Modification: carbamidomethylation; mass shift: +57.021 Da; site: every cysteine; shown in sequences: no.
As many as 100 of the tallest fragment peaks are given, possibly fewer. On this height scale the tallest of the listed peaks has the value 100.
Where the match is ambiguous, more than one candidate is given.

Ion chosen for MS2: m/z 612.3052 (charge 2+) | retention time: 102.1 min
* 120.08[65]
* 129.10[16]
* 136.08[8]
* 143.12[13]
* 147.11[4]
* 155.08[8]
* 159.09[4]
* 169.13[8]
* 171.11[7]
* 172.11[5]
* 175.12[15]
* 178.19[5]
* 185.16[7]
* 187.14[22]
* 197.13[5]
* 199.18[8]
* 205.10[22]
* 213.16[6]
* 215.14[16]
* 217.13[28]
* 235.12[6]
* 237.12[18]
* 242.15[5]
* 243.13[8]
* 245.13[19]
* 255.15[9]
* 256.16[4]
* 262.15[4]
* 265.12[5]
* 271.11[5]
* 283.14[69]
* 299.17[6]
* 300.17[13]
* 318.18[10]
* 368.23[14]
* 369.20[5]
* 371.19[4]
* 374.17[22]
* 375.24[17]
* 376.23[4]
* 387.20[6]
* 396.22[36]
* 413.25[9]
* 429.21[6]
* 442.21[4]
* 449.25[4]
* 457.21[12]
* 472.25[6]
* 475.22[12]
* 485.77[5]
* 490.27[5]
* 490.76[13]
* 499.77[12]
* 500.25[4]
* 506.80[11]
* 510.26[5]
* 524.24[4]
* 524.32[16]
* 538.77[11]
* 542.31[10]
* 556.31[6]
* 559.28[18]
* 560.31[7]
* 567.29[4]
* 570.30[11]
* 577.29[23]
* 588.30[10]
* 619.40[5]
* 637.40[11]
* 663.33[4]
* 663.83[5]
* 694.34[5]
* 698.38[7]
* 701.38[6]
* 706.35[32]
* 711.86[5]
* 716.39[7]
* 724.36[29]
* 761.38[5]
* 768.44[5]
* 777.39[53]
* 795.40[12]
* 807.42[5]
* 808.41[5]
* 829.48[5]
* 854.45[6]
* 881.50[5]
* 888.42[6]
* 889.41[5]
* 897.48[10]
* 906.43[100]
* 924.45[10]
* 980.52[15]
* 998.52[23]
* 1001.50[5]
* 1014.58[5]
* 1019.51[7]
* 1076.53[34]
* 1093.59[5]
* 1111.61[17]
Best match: FGLEAFSD[Dehydrated]SLR
Confidence: likely
Also possible: FGLEAFS[Dehydrated]DSLR (long shot); FGLE[Dehydrated]AFSDSLR (long shot)
The fragments leave the site open.
Source protein: Retinol dehydrogenase 5 (RDH5, Q92781)
Position in protein: 180-190
Organism: Homo sapiens
Measured neutral mass: 1222.596 Da
Assignments for the first candidate: y1 (175.12); y3 (375.24); y4 (472.25); y5 (559.28); y6 (706.35); y7 (777.39); y8 (906.43); y9 (1019.51); y9^2 (510.26); y10 (1076.53); y10^2 (538.77); b2 (205.10); b3 (318.18); y8-H2O (888.42); y8-NH3 (889.41); y9-H2O (1001.50); b3-H2O (300.17); b4-H2O (429.21); b5-H2O (500.25); immonium F (120.08)

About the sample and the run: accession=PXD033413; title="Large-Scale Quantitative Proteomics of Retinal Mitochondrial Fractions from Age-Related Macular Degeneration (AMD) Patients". Sample: Homo sapiens. Experimental condition: material: retinal pigment epithelium, organelle-enriched fraction; clinical group: early AMD (Minnesota Grading System stage 2). Proteins were digested with trypsin. Tandem mass spectra were obtained on Orbitrap Fusion Lumos.